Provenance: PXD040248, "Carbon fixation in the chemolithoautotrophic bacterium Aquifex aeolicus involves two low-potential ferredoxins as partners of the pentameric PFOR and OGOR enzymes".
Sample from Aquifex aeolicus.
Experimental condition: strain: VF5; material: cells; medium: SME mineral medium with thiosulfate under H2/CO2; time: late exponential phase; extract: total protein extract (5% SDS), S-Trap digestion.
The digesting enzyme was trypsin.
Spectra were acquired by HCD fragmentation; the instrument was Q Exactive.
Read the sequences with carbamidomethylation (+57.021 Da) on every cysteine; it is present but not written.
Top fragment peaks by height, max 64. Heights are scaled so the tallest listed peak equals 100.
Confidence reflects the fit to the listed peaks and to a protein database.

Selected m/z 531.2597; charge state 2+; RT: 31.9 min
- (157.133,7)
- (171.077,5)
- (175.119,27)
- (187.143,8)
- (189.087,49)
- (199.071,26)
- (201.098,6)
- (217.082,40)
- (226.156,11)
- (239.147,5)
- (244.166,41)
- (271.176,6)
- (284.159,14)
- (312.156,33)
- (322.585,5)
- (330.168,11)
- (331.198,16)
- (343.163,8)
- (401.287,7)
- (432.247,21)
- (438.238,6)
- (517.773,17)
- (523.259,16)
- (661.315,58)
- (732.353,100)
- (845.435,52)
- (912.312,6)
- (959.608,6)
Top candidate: DTLANDTSPK
ID confidence: high, 99%
Other possibilities: none
Formula: C43H72N12O19 | Calculated monoisotopic mass: 1060.5037 Da | Share of listed intensity explained: 75% | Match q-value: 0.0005 | Source protein: DNA-directed RNA polymerase subunit beta (rpoB, O67762) | Protein positions: 354-363 | Species: Aquifex aeolicus | Neutral mass: 1060.505 Da | Termini: one end was not made by the enzyme | Order not fixed by the main ion series: D1-T2, N5-D6, P9-K10
What each peak is: y7 at 732.353, y6 at 661.315, y8 at 845.435, a2 at 189.087, y2 at 244.166, b2 at 217.082, b3-H2O at 312.156, b2-H2O at 199.071, y4 at 432.247, y3 at 331.198, b3 at 330.168, y2-H2O at 226.156